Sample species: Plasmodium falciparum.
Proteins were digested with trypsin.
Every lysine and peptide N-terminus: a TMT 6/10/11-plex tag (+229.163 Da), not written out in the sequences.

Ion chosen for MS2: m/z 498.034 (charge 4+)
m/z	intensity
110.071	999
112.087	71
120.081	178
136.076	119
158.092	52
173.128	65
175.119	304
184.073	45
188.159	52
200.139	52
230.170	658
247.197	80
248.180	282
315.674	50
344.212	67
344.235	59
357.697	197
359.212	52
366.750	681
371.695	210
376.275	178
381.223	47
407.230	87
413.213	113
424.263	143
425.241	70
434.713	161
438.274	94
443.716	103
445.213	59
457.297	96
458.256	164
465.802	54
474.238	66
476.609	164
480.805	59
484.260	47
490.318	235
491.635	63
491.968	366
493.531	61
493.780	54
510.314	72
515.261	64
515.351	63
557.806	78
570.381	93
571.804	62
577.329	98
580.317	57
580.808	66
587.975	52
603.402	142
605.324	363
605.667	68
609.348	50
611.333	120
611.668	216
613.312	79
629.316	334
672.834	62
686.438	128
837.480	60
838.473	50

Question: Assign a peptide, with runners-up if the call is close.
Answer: {"EDRPNTSLN[+0.9840]SLKR": 0.99}

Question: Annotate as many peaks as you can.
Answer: y1 +R 175.119 | y4 2+ +SLK 366.750 | y5 2+ +N[+0.9840] 424.263 | y6 2+ +L 480.805 | b1 +E 359.212 | b2 +D 474.238 | b3 2+ +R 315.674 | b7 2+ 515.261 | b8 2+ +L 571.804 | b9 2+ +N[+0.9840] 629.316 | b10 2+ +S 672.834 | b12 3+ +LK 605.667 | y1-NH3 158.092 | y2-NH3 515.351 | b3-NH3 613.312 | p-H2O 4+ 493.531 | p-NH3 4+ 493.780 | Imm-R-NH3 112.087 | intact tag 230.170